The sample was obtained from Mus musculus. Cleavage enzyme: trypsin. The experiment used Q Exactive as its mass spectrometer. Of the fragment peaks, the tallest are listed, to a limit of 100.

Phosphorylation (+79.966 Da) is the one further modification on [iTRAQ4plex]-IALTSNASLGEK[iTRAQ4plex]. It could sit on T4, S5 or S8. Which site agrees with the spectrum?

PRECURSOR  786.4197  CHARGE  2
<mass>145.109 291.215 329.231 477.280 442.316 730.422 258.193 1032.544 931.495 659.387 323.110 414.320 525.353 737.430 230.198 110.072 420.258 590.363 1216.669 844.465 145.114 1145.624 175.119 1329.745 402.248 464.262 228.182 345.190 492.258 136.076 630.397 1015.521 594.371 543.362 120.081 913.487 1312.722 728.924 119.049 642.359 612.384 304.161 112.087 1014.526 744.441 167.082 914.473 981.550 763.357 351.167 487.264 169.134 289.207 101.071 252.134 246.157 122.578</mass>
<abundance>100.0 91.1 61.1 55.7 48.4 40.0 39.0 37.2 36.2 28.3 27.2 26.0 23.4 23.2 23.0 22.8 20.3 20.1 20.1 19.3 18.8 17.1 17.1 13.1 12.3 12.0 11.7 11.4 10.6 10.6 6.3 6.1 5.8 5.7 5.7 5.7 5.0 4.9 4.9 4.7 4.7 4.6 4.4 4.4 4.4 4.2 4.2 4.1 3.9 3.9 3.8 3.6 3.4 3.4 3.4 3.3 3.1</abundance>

The peptide is [iTRAQ4plex]-IALTSNAS[Phospho]LGEK[iTRAQ4plex], with the modification on S8. The site that agrees with b5 at 630.397 and b6 at 744.441 is S8 and not S5. b4 at 543.362, b5 at 630.397 and b6 at 744.441: consistent with S8, not with T4.

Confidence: 99%
Assigned peaks: intact tag at 145.11; a1 at 230.20; b1 at 258.19; y1 at 291.22; b2 at 329.23; y2-18 at 402.25; a3 at 414.32; y2 at 420.26; b3 at 442.32; y3 at 477.28; b4-18 at 525.35; b4 at 543.36; y4 at 590.36; b5-18 at 612.38; b5 at 630.40; y5-98 at 659.39; y6-98 at 730.42; p-98^2 at 737.43; b6 at 744.44; y7-98 at 844.47; y8-98 at 931.50; y9-98 at 1032.54; y10-98 at 1145.62; y11-98 at 1216.67